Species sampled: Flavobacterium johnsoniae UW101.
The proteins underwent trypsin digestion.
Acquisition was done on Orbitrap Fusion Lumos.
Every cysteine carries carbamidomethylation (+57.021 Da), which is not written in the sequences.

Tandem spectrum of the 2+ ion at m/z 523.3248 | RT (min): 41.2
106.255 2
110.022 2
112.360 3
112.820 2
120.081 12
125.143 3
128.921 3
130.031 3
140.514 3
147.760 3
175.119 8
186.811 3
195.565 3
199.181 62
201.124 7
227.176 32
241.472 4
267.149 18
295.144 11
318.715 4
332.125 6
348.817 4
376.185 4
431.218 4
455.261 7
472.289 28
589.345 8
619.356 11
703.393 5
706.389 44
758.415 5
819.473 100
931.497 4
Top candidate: LILSFPSIR (99%)
Modifications: none
Formula: C50H84N12O12
Calculated mass: 1044.6332 Da
Mass error: +1.8 ppm
Intensity explained: 74%
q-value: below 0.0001
Protein: Orotate phosphoribosyltransferase (pyrE, A5FGN8)
Location: 45-53
Taxon: Flavobacterium johnsoniae
Observed mass: 1044.635 Da
Annotated peaks:
120.081	Imm-F
175.119	y1
199.181	a2
201.124	internal-LS
227.176	b2
455.261	y4-NH3
472.289	y4
619.356	y5
706.389	y6
819.473	y7